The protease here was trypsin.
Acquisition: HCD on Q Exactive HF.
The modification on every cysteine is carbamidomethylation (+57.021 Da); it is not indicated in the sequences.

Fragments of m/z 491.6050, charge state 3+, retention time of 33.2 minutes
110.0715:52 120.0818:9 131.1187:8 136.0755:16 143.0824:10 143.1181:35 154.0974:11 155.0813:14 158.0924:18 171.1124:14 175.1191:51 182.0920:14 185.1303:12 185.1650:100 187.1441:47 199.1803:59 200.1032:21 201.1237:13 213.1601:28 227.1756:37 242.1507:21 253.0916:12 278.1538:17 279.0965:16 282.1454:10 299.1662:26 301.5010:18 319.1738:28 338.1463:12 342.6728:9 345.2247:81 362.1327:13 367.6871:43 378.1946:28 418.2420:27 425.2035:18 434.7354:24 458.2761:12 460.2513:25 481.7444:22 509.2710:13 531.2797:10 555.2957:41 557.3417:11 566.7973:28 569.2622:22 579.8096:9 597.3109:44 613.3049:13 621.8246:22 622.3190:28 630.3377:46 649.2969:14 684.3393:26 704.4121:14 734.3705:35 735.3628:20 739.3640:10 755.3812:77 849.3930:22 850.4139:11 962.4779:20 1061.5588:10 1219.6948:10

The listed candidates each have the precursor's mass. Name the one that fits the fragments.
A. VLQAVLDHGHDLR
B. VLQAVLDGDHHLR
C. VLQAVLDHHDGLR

Choice C, VLQAVLDHHDGLR. A count of matched b and y ions gives 12 for A, 11 for B and 14 for C.

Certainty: confident
Fragment assignments:
185.1650  a2
345.2247  y3
110.0715  Imm-H
175.1191  y1
597.3109  y5
367.6871  y6^2
734.3705  y6
143.1181  int(AV-28)
213.1601  b2
566.7973  y10^2
622.3190  y11-17^2
460.2513  y4
849.3930  y7
481.7444  y8^2
621.8246  y11-18^2
200.1032  int(QA)
242.1507  int(LQ)
962.4779  y8
158.0924  y1-17
425.2035  y7^2
171.1124  int(AV)
253.0916  int(DH)
1061.5588  y9
531.2797  y9^2